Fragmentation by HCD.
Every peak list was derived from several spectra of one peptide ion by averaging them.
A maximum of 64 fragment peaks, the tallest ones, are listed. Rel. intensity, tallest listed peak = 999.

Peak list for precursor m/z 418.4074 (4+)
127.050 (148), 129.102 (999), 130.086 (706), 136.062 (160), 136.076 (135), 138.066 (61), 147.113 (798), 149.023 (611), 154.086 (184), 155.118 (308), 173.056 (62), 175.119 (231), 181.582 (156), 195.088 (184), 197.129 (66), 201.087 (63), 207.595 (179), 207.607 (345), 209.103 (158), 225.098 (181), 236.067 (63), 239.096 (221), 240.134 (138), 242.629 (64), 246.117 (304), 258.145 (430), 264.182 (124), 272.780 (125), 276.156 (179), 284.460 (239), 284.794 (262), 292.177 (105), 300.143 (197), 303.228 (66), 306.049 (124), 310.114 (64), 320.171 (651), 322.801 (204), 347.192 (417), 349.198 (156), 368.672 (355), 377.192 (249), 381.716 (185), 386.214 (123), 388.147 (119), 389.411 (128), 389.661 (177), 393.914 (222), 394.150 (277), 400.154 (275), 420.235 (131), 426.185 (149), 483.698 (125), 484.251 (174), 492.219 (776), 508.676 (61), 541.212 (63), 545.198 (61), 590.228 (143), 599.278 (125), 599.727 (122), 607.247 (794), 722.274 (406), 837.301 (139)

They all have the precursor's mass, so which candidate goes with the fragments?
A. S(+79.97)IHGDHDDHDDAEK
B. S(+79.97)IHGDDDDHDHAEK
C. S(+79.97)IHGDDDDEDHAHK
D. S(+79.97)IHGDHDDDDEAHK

Option: B; peptide: S(+79.97)IHGDDDDHDHAEK.

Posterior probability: 0.99
Assigned peaks:
y1-H2O 129.102
y1-NH3 130.086
y1 147.113
GD internal 173.056
HG internal 195.088
AE internal 201.087
HA internal 209.103
y4^2 242.629
y6^3 246.117
y2-H2O 258.145
y2 276.156
y7^3 284.460
y7^3+i 284.794
y5^2 300.143
HGD internal 310.114
b3-H3PO4 320.171
y8^3 322.801
y3 347.192
y6^2 368.672
b4-H3PO4 377.192
prec-H3PO4^4 393.914
y7^2 426.185
y8^2 483.698
y4 484.251
b5-H3PO4 492.219
y9^2 541.212
b10-H3PO4^2 545.198
y5 599.278
b6-H3PO4 607.247
b7-H3PO4 722.274
b8-H3PO4 837.301